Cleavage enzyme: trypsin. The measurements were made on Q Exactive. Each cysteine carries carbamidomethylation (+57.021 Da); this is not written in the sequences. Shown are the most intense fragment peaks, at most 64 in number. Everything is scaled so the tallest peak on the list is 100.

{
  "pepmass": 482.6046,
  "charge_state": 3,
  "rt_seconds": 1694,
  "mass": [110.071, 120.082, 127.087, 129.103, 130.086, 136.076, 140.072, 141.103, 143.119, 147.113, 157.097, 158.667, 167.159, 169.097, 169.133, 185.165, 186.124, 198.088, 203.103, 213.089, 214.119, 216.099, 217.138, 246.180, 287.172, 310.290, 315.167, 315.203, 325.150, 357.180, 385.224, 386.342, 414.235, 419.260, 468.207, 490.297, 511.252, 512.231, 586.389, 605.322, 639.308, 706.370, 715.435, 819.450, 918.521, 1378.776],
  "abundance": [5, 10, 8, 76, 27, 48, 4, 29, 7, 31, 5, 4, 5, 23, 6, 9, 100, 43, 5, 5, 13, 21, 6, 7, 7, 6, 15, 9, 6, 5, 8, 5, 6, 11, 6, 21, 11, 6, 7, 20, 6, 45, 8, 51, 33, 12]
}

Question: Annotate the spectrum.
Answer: 129.103 is y(1)-H2O, 130.086 is y(1)-NH3, 147.113 is y(1), 157.097 is internal VG, 186.124 is a(2), 198.088 is internal GSA-H2O, 214.119 is b(2), 216.099 is internal GSA, 315.167 is internal VGSA, 315.203 is y(3)-NH3, 419.260 is y(4), 490.297 is y(5), 511.252 is b(6)-NH3, 605.322 is y(6), 706.370 is y(7), 819.450 is y(8), 918.521 is y(9)

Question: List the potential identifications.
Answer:
* NVGSAVVITDASGKK - 99%

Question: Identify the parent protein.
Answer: Soluble ligand binding domain-containingprotein (TPE_1069, S5ZTV9, Treponema pedis), residues 414 to 428.